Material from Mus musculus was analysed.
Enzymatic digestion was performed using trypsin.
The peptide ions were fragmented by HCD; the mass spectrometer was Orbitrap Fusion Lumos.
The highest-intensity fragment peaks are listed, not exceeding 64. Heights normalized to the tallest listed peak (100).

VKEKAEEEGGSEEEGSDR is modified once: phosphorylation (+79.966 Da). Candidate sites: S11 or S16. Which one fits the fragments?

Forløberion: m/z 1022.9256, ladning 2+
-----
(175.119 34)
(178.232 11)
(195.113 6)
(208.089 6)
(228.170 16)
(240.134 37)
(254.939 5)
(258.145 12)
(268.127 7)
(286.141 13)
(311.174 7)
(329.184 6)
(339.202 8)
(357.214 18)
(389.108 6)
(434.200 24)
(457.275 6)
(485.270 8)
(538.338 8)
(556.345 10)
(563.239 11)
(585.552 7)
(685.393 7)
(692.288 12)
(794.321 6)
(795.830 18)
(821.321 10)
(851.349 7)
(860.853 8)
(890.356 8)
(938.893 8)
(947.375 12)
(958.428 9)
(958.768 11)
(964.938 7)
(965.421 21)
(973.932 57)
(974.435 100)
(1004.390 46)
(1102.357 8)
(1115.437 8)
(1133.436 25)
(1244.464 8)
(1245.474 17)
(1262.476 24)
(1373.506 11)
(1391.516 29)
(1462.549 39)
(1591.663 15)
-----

Checked against y4 at 434.200, y5 at 563.239 and y6 at 692.288: S11 fits, no fit for S16. The site is S11: VKEKAEEEGGS[Phospho]EEEGSDR.

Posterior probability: 0.99
Fragment annotation: 974.435 (precursor-H3PO4++ isotope), 973.932 (precursor-H3PO4++), 1004.390 (y10-H3PO4), 1462.549 (y14-H3PO4), 240.134 (int. KE-H2O), 175.119 (y1), 1391.516 (y13-H3PO4), 1133.436 (y11-H3PO4), 434.200 (y4), 1262.476 (y12-H3PO4), 795.830 (y15-H3PO4++), 357.214 (b3), 228.170 (b2), 692.288 (y6), 258.145 (int. KE), 947.375 (y9-H3PO4), 563.239 (y5), 556.345 (b5), 821.321 (y7), 538.338 (b5-H2O), 1102.357 (y10), 339.202 (b3-H2O), 890.356 (y8-H3PO4), 685.393 (b6), 457.275 (int. KEKA), 329.184 (int. EKA)